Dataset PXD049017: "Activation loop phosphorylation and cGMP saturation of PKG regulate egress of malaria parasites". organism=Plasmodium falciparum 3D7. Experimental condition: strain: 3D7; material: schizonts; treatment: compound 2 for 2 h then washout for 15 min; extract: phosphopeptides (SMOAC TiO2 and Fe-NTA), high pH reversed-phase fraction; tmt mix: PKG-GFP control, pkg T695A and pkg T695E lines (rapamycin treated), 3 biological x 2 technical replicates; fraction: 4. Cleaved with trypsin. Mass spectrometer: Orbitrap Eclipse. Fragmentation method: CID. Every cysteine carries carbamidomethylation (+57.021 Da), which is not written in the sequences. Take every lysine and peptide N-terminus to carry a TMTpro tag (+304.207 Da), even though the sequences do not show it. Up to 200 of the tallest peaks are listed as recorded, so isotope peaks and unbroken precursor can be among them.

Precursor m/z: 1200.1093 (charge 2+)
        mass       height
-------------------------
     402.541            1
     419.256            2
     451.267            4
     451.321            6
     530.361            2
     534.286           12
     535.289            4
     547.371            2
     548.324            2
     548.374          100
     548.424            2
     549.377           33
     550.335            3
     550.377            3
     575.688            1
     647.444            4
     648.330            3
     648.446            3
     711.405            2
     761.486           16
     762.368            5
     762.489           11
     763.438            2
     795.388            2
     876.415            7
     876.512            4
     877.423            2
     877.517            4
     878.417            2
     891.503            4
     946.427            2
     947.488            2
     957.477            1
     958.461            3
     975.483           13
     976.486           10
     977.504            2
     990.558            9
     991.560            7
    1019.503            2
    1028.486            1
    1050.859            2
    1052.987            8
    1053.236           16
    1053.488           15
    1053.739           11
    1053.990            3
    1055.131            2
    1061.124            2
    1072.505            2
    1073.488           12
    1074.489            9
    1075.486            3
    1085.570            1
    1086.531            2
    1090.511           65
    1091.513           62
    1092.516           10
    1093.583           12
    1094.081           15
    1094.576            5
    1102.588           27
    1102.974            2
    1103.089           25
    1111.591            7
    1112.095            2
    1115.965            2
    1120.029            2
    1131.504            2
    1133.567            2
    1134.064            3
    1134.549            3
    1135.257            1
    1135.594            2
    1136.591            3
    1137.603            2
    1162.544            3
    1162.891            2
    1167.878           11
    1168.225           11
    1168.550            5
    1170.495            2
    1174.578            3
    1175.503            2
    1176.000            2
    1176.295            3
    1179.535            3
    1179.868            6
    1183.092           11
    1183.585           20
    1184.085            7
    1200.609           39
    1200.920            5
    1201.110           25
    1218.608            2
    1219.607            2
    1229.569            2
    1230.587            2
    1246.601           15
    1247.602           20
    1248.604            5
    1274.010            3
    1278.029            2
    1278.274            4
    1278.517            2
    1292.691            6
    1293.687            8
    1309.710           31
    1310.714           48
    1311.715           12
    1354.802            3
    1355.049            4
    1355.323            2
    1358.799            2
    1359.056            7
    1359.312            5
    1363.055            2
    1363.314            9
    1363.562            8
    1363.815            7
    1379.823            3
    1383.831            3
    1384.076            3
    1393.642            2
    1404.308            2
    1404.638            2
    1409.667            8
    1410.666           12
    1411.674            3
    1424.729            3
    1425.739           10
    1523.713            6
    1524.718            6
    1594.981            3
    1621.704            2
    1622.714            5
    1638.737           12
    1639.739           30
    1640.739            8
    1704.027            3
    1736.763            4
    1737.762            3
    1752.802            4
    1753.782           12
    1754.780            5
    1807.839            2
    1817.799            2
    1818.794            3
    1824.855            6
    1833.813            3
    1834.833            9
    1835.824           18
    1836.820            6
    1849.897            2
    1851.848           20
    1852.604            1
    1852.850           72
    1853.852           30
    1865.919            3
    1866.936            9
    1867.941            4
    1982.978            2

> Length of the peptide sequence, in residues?
16 residues long.

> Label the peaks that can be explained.
b1 419.256
y1 451.321
y2-H2O 530.361
b2 534.286
b2 iso1 535.289
y2 548.374
y2 iso1 549.377
y2 iso2 550.377
y3 647.444
b3 648.330
y3 iso1 648.446
y4 761.486
b4 762.368
y4 iso1 762.489
b5 876.415
y5 876.512
b5 iso1 877.423
y5 iso1 877.517
a6 947.488
b6-H2O 957.477
b6-NH3 958.461
b6 975.483
b6 iso1 976.486
y6 990.558
y6 iso1 991.560
b7-H2O 1072.505
b7-NH3 1073.488
b7-NH3 iso1 1074.489
b7-NH3 iso2 1075.486
b7 1090.511
b7 iso1 1091.513
b7 iso2 1092.516
y7-NH3 1136.591
y7-NH3 iso1 1137.603
a9 1218.608
a9 iso1 1219.607
b9-NH3 1229.569
b9 1246.601
b9 iso1 1247.602
b9 iso2 1248.604
y9-NH3 1292.691
y9-NH3 iso1 1293.687
y9 1309.710
y9 iso1 1310.714
y9 iso2 1311.715
b10 1409.667
b10 iso1 1410.666
b10 iso2 1411.674
y10 1424.729
b11 1523.713
b11 iso1 1524.718
b12-NH3 1621.704
b12 1638.737
b14-NH3 1834.833
b14-NH3 iso1 1835.824
b14-NH3 iso2 1836.820
b14 1851.848

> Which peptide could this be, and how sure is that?
NDNNNVDGVYNDNVPK (confident, 99%)

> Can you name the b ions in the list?
b1, b2, b3, b4, b5, b6, b7, b9, b10, b11, b12 and b14.

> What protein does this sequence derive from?
Eukaryotic translation initiation factor subunit eIF2A, putative (PF3D7_1019000, Q8IJL2), residues 1083 to 1098.